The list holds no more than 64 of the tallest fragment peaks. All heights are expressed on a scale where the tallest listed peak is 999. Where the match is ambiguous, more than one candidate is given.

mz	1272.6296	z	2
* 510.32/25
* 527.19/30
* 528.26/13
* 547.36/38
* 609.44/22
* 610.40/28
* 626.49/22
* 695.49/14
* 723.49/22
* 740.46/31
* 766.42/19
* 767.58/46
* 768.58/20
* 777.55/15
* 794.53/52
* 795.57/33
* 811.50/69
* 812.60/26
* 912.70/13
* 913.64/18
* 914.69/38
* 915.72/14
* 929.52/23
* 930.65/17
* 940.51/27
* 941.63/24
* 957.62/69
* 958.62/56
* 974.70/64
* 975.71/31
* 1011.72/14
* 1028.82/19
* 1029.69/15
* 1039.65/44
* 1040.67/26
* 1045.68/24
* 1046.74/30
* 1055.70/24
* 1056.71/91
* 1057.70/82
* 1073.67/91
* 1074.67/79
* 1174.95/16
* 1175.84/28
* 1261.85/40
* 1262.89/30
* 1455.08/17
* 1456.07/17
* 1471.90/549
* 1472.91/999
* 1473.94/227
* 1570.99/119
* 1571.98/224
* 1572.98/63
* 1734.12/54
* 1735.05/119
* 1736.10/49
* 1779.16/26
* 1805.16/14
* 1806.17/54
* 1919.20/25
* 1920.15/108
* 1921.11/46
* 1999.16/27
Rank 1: (cam)-GNAQVVNAYVPLSEMFGYATSLR
How sure: toss-up, 50%
Peak identities: y5 = 547.36, y7 = 767.58, y8 = 914.69, y11 = 1261.85, y13 = 1471.90, y14 = 1570.99, y15 = 1734.12, y17 = 1919.20, b6 = 626.49, b7 = 740.46, b8 = 811.50, b9 = 974.70, b10 = 1073.67, b5-NH3 = 510.32, b6-NH3 = 609.44, b7-NH3 = 723.49, b8-NH3 = 794.53, b9-NH3 = 957.62, b10-H2O = 1055.70, b10-NH3 = 1056.71, y7 isotope = 768.58, b8-NH3 isotope = 795.57, b8 isotope = 812.60, y8 isotope = 915.72, b9 isotope = 975.71, b10 isotope = 1074.67, y11 isotope = 1262.89

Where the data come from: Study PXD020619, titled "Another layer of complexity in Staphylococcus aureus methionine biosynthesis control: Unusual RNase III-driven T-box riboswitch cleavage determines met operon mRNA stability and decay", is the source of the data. Derived from Staphylococcus aureus subsp. aureus str. Newman. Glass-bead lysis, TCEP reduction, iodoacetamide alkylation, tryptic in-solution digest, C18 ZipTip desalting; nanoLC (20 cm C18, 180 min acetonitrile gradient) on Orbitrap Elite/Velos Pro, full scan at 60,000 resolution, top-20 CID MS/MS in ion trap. Sample conditions: strain: Newman; material: cells; medium: chemically defined medium without methionine; treatment: methionine addition after methionine deprivation; dose: 10 mM methionine; time: 60 min after methionine addition; method: Orbitrap Elite, label-free. For digestion, trypsin was used. MS/MS fragmentation: CID. Fragment m/z values are accurate only to about 0.5.